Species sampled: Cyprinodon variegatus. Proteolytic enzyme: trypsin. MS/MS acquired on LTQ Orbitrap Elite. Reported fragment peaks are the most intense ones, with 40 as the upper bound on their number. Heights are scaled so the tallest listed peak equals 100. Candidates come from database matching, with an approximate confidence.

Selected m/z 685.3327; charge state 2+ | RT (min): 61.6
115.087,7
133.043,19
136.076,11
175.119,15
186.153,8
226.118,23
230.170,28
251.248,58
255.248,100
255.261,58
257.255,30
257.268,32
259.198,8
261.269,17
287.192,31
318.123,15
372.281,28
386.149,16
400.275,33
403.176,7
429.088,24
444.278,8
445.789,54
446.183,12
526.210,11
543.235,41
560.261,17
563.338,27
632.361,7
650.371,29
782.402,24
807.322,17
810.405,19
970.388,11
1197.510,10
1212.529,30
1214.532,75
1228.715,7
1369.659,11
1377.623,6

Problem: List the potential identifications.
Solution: [TMT6plex]-GIYSC[Carbamidomethyl]PQC[Carbamidomethyl]R (0.99)

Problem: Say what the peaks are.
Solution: 133.043 is imm C(cam); 136.076 is imm Y; 175.119 is y(1)+; 230.170 is whole tag; 259.198 is a(1)+; 287.192 is b(1)+; 318.123 is y(2)-NH3+; 372.281 is a(2)+; 386.149 is internal-C[Carbamidomethyl]PQ; 400.275 is b(2)+; 446.183 is y(3)-NH3+; 543.235 is y(4)-NH3+; 560.261 is y(4)+; 563.338 is b(3)+; 632.361 is b(4)-H2O+; 650.371 is b(4)+; 782.402 is a(5)+; 807.322 is y(6)+; 810.405 is b(5)+; 970.388 is y(7)+; 1369.659 is prec+